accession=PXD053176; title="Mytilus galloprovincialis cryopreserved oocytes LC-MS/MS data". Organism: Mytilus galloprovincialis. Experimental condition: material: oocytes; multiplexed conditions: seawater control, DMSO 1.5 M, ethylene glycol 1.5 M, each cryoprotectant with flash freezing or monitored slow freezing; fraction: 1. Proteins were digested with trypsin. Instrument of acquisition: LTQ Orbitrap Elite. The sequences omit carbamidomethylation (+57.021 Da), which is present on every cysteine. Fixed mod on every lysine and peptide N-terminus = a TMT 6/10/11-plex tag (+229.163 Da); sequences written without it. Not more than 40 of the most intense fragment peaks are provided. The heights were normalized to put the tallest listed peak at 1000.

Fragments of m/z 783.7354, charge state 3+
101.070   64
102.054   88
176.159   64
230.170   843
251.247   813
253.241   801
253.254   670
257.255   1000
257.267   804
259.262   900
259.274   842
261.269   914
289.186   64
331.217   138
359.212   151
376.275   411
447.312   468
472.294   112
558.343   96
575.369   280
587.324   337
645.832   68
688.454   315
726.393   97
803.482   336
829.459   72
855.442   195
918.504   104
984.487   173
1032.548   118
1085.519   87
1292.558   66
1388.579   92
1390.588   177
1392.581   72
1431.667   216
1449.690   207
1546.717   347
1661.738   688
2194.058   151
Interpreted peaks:
- 101.070: Imm-Q
- 102.054: Imm-E
- 230.170: cleaved tag
- 331.217: a1
- 359.212: b1
- 376.275: y1
- 447.312: y2
- 472.294: b2
- 558.343: y3-NH3
- 575.369: y3
- 587.324: b3
- 688.454: y4
- 726.393: b4-NH3
- 803.482: y5
- 855.442: b5-NH3
- 918.504: y6
- 984.487: b6-NH3
- 1032.548: y8
- 1085.519: b7-NH3
- 1546.717: b12
- 1661.738: b13
Assignment: ELDREETSQGGN(+0.98)DLQAK
Match confidence: 99%
Calculated mass: 2348.1861 Da | Precursor error: -0.8 ppm | Explained intensity: 41% | Observed mass: 2348.184 Da | Order not fixed by the main ion series: R4-Q9